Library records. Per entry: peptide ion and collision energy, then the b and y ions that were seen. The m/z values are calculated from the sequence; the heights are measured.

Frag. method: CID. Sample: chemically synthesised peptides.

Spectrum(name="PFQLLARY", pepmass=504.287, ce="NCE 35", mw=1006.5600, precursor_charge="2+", x=[413.750, 763.446, 373.187, 635.388, 486.271, 522.303, 409.219, 245.128, 599.355, 338.182, 910.515, 670.392, 826.493, 455.761, 261.655, 182.081, 382.227], y=[100.0, 91.0, 69.0, 69.0, 58.0, 49.0, 48.0, 37.0, 26.0, 16.0, 13.0, 8.0, 5.0, 4.0, 3.0, 2.0, 1.0], ion=["b(7)^2", "y(6)", "b(3)", "y(5)", "b(4)", "y(4)", "y(3)", "b(2)", "b(5)", "y(2)", "y(7)", "b(6)", "b(7)", "y(7)^2", "y(4)^2", "y(1)", "y(6)^2"])

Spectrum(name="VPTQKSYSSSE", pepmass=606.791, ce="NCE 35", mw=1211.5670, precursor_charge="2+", x=[557.257, 1016.453, 787.347, 804.425, 891.457, 915.405, 978.489, 235.092, 508.730, 554.330, 409.157, 572.220, 1113.506, 426.235, 659.252, 1065.521, 197.128, 322.124, 458.206, 641.362, 298.176, 489.748, 533.264], y=[100.0, 17.0, 11.0, 7.0, 7.0, 7.0, 7.0, 6.0, 6.0, 5.0, 4.0, 4.0, 4.0, 3.0, 3.0, 3.0, 2.0, 2.0, 2.0, 2.0, 1.0, 1.0, 1.0], ion=["y(10)^2", "y(9)", "y(7)", "b(7)", "b(8)", "y(8)", "b(9)", "y(2)", "y(9)^2", "b(5)", "y(4)", "y(5)", "y(10)", "b(4)", "y(6)", "b(10)", "b(2)", "y(3)", "y(8)^2", "b(6)", "b(3)", "b(9)^2", "b(10)^2"])

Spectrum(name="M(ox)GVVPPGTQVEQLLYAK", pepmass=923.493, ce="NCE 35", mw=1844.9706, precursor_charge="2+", x=[722.396, 1443.784, 771.930, 304.133, 403.201, 1542.853, 1346.731, 381.213, 673.869, 1249.679, 1465.772], y=[100.0, 63.0, 10.0, 9.0, 8.0, 6.0, 5.0, 1.0, 1.0, 1.0, 1.0], ion=["y(13)^2", "y(13)", "y(14)^2", "b(3)", "b(4)", "y(14)", "y(12)", "y(3)", "y(12)^2", "y(11)", "b(14)"])

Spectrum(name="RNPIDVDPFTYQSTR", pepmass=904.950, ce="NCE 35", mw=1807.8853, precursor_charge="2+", x=[999.489, 810.410, 596.315, 1213.585, 1634.781, 664.810, 695.383, 481.288, 491.257, 500.248, 721.352, 755.368, 767.370, 769.878, 817.894, 1114.516, 1155.579, 1533.733, 1538.749, 1652.792, 271.151, 405.709, 557.762, 654.321, 723.854, 1054.532, 1318.643], y=[100.0, 81.0, 31.0, 21.0, 5.0, 4.0, 3.0, 2.0, 2.0, 2.0, 2.0, 2.0, 2.0, 2.0, 2.0, 2.0, 2.0, 2.0, 2.0, 2.0, 1.0, 1.0, 1.0, 1.0, 1.0, 1.0, 1.0], ion=["y(8)", "b(7)", "b(5)", "y(10)", "b(14)", "y(11)^2", "b(6)", "b(4)", "y(4)", "y(8)^2", "y(12)^2", "y(6)", "b(13)^2", "y(13)^2", "b(14)^2", "y(9)", "b(10)", "b(13)", "y(13)", "y(14)", "b(2)", "b(7)^2", "y(9)^2", "y(5)", "b(12)^2", "b(9)", "b(11)"])

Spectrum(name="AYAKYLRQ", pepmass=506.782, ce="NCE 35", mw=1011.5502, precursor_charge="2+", x=[433.748, 471.264, 579.325, 389.732, 778.457, 866.488, 707.420, 434.240, 416.262, 235.108, 354.214, 597.303, 147.076, 303.178, 306.145, 710.387, 355.697, 217.624], y=[100.0, 98.7, 96.2, 66.3, 40.0, 37.5, 32.5, 27.5, 26.2, 18.8, 16.2, 15.0, 10.0, 7.5, 7.5, 7.5, 5.0, 2.5], ion=["b(7)^2", "y(7)^2", "y(4)", "y(6)^2", "y(6)", "b(7)", "y(5)", "b(4)", "y(3)", "b(2)", "y(5)^2", "b(5)", "y(1)", "y(2)", "b(3)", "b(6)", "b(6)^2", "b(4)^2"])

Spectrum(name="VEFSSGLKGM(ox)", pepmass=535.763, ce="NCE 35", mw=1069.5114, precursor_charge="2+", x=[842.408, 229.118, 521.275, 695.339, 608.307, 421.707, 351.170, 376.187, 463.219, 464.254, 720.356, 486.229, 223.075, 550.251, 848.451, 905.473, 453.240, 607.272, 971.450], y=[100.0, 49.0, 42.0, 40.0, 34.0, 27.0, 19.0, 17.0, 14.0, 11.0, 10.0, 7.0, 6.0, 5.0, 5.0, 5.0, 3.0, 3.0, 3.0], ion=["y(8)", "b(2)", "y(5)", "y(7)", "y(6)", "y(8)^2", "y(3)", "b(3)", "b(4)", "y(4)", "b(7)", "y(9)^2", "y(2)", "b(5)", "b(8)", "b(9)", "b(9)^2", "b(6)", "y(9)"])

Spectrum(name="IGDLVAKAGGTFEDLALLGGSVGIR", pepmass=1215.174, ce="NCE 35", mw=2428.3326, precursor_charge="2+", x=[1661.886, 1732.923, 1055.657, 645.368, 966.531, 1170.684, 871.536, 1072.607, 1374.690, 758.452, 942.573, 1604.864, 768.461, 1446.795, 1158.632, 1016.065, 1299.727, 1861.018, 1932.055, 1784.979, 931.013, 1130.620, 1547.843, 1671.895, 1558.811, 825.483, 882.504, 569.329, 588.346, 697.424, 983.552, 498.292, 1487.774, 921.504, 1259.663, 1071.576, 444.293, 831.446, 892.993, 399.224, 630.335, 774.425, 779.909, 866.965, 993.531, 1043.065, 531.325, 565.814, 585.846, 744.391, 836.451, 950.015, 1842.001, 1986.054], y=[100.0, 92.0, 73.0, 43.0, 37.0, 36.0, 32.0, 31.0, 31.0, 30.0, 30.0, 29.0, 25.0, 25.0, 20.0, 19.0, 18.0, 18.0, 18.0, 17.0, 16.0, 16.0, 16.0, 13.0, 12.0, 11.0, 9.0, 8.0, 8.0, 8.0, 8.0, 7.0, 7.0, 6.0, 6.0, 5.0, 4.0, 4.0, 4.0, 3.0, 3.0, 3.0, 3.0, 3.0, 3.0, 3.0, 2.0, 2.0, 2.0, 2.0, 2.0, 2.0, 2.0, 2.0], ion=["y(17)", "y(18)", "y(11)", "y(7)", "y(20)^2", "y(12)", "y(9)", "y(22)^2", "b(14)", "y(8)", "y(10)", "y(16)", "b(8)", "y(14)", "y(24)^2", "y(21)^2", "y(13)", "y(19)", "y(20)", "b(18)", "y(19)^2", "b(12)", "y(15)", "b(17)", "b(16)", "b(9)", "b(10)", "b(6)", "y(6)", "b(7)", "b(11)", "b(5)", "b(15)", "b(19)^2", "b(13)", "b(23)^2", "y(4)", "y(17)^2", "b(18)^2", "b(4)", "b(13)^2", "y(15)^2", "b(16)^2", "y(18)^2", "b(21)^2", "b(22)^2", "y(5)", "b(12)^2", "y(12)^2", "b(15)^2", "b(17)^2", "b(20)^2", "b(19)", "b(21)"])

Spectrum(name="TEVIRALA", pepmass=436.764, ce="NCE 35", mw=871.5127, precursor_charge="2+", x=[642.430, 392.240, 231.098, 543.361, 203.139, 330.166, 670.388, 430.277, 335.698, 783.472, 599.351, 300.179, 321.719, 386.240, 443.250, 771.472], y=[100.0, 57.0, 48.0, 38.0, 22.0, 18.0, 11.0, 8.0, 6.0, 5.0, 4.0, 3.0, 3.0, 1.0, 1.0, 1.0], ion=["y(6)", "b(7)^2", "b(2)", "y(5)", "y(2)", "b(3)", "b(6)", "y(4)", "b(6)^2", "b(7)", "b(5)", "b(5)^2", "y(6)^2", "y(7)^2", "b(4)", "y(7)"])

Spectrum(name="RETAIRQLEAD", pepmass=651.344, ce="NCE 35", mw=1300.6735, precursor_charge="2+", x=[584.825, 549.307, 571.320, 573.293, 731.368, 428.243, 575.267, 727.421, 844.452, 1016.537, 364.214, 484.785, 286.151, 447.209, 1145.580, 1168.643, 387.199, 458.236, 508.772, 855.480, 915.489, 968.564], y=[100.0, 72.2, 33.3, 11.1, 11.1, 9.3, 9.3, 9.3, 9.3, 9.3, 7.4, 7.4, 5.6, 5.6, 5.6, 5.6, 3.7, 3.7, 3.7, 3.7, 3.7, 1.9], ion=["b(10)^2", "b(9)^2", "b(5)", "y(10)^2", "y(6)", "b(7)^2", "y(5)", "b(6)", "y(7)", "y(9)", "b(6)^2", "b(8)^2", "b(2)", "y(4)", "y(10)", "b(10)", "b(3)", "b(4)", "y(9)^2", "b(7)", "y(8)", "b(8)"])

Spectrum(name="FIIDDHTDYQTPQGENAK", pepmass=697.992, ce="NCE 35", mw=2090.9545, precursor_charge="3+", x=[916.408, 675.304, 743.368, 372.188, 676.310, 624.780, 744.839, 844.416, 422.712, 261.160, 374.244, 518.257, 568.273, 625.786, 859.866, 973.432, 1248.553, 1349.601, 489.271, 646.315, 937.913, 957.431, 1120.495, 371.182, 479.219, 486.741, 560.751, 604.298, 787.860, 802.353, 880.892, 972.474, 1135.538], y=[100.0, 82.6, 78.3, 47.8, 39.1, 34.8, 26.1, 21.7, 17.4, 13.0, 13.0, 13.0, 13.0, 13.0, 13.0, 13.0, 13.0, 13.0, 8.7, 8.7, 8.7, 8.7, 8.7, 4.3, 4.3, 4.3, 4.3, 4.3, 4.3, 4.3, 4.3, 4.3, 4.3], ion=["y(16)^2", "b(11)^2", "y(7)", "y(7)^2", "y(12)^2", "b(10)^2", "y(13)^2", "y(8)", "y(8)^2", "b(2)", "b(3)", "y(5)", "y(10)^2", "y(11)^2", "y(15)^2", "b(17)^2", "b(10)", "b(11)", "b(4)", "y(6)", "b(16)^2", "b(8)", "b(9)", "b(6)^2", "b(8)^2", "y(9)^2", "b(9)^2", "b(5)", "b(13)^2", "y(14)^2", "b(15)^2", "y(9)", "y(10)"])